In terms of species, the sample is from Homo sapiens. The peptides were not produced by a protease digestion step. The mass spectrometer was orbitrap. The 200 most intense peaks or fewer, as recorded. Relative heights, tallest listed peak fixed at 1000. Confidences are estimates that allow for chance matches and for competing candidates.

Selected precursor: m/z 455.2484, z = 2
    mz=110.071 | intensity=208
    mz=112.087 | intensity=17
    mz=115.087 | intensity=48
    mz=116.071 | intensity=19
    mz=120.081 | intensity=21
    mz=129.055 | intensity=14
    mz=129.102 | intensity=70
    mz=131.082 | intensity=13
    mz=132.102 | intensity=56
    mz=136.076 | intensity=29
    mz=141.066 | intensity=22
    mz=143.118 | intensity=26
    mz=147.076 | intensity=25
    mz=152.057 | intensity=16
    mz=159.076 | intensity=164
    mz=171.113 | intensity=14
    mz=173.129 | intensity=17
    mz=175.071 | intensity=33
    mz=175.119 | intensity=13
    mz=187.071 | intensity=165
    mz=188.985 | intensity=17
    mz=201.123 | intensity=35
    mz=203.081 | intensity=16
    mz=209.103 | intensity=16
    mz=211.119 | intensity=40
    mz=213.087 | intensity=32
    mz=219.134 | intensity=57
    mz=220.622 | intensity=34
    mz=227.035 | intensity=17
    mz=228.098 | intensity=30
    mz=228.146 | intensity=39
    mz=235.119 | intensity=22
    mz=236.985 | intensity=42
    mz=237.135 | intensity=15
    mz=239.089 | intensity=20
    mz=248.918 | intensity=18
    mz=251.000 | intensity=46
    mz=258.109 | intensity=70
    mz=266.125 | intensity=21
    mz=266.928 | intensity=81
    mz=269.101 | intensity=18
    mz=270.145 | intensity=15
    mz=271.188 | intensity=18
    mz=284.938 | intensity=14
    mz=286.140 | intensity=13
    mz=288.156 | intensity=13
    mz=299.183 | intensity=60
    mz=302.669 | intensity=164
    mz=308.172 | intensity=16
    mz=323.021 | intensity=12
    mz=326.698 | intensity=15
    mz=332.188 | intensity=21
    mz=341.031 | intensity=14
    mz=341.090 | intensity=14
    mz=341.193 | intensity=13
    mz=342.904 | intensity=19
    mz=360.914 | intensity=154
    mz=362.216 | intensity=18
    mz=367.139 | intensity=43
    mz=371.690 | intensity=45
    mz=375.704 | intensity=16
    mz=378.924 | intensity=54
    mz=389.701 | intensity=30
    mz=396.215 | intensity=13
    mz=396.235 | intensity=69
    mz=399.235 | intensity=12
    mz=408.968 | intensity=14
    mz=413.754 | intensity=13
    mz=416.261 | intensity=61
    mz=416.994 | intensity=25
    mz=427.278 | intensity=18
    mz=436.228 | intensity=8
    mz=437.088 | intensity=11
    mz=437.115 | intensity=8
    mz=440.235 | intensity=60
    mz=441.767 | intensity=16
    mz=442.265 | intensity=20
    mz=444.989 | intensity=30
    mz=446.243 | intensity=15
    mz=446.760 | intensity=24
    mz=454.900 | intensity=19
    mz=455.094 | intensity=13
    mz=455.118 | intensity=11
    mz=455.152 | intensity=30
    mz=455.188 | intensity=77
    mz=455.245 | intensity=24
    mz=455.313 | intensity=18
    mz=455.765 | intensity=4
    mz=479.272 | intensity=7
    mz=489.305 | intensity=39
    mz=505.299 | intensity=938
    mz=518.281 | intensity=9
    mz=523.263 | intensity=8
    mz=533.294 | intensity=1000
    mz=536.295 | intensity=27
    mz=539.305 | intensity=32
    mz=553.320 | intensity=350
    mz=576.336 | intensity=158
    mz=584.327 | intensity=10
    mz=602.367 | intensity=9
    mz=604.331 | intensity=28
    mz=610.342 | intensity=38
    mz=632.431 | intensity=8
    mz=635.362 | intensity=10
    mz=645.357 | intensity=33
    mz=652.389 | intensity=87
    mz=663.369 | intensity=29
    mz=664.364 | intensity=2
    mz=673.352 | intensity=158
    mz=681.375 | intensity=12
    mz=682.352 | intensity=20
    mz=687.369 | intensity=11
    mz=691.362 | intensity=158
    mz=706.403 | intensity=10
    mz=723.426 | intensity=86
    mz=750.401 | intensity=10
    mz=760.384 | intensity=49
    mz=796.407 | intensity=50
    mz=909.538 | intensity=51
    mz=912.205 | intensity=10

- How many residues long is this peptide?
  9 residues.

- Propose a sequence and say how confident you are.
  1. ARAPHASSL, probability 99%

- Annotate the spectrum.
  y1	132.102
y2	219.134
y7	682.352
b2	228.146
b3	299.183
b4	396.235
b5	533.294
b6	604.331
b6++	302.669
b7	691.362
b8++	389.701
y2-H2O	201.123
y3-H2O	288.156
b2-NH3	211.119
b7-H2O	673.352
b8-H2O	760.384
a3	271.188
a5	505.299
a6	576.336
a7	663.369
precursor-H2O++	446.243
precursor++	455.245
immonium H	110.071
immonium R-NH3	112.087